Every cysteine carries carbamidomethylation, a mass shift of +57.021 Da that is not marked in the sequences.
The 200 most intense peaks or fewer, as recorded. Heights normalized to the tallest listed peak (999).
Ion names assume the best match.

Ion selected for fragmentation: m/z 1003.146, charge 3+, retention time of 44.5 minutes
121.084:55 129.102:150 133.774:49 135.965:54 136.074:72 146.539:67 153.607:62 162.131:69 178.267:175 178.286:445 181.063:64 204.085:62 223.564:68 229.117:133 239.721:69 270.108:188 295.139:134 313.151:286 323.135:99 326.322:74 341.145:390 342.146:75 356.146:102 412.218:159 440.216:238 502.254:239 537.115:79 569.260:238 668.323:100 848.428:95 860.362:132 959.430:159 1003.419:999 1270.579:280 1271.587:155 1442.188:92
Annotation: y1-H2O at 129.102 | internal VE at 229.117 | b3 at 270.108 | a4 at 313.151 | b4-H2O at 323.135 | b4 at 341.145 | b4 13C at 342.146 | internal EPE at 356.146 | a5 at 412.218 | b5 at 440.216 | y4 at 502.254 | b6 at 569.260 | b7 at 668.323 | y16(2+) at 848.428 | y8 at 860.362 | y9 at 959.430 | y12 at 1270.579 | y12 13C at 1271.587
Likeliest peptide: (-17.03)-QGTAVEVEAESLDPTVKPVDVGGDEPEEK
Match probability: 90%
Alternative assignments: nothing close
Modifications: cyclisation to pyroglutamate on the N-terminus | Molecular formula: C128H203N31O52 | Matched intensity: 54% | Bonds covered: 10 of 28 | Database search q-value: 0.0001 | Protein's organism: Homo sapiens | Neutral mass: 3006.416 Da | Stretches of unproven order: Q1-T3, E8-D13, P14-K17, P18-D20, G22-E25, P26-K29

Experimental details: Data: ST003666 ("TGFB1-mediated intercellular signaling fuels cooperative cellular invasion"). The analysed material came from Homo sapiens. The protease here was trypsin. Instrument: Thermo Orbitrap Fusion Lumos Tribrid; fragmentation: HCD.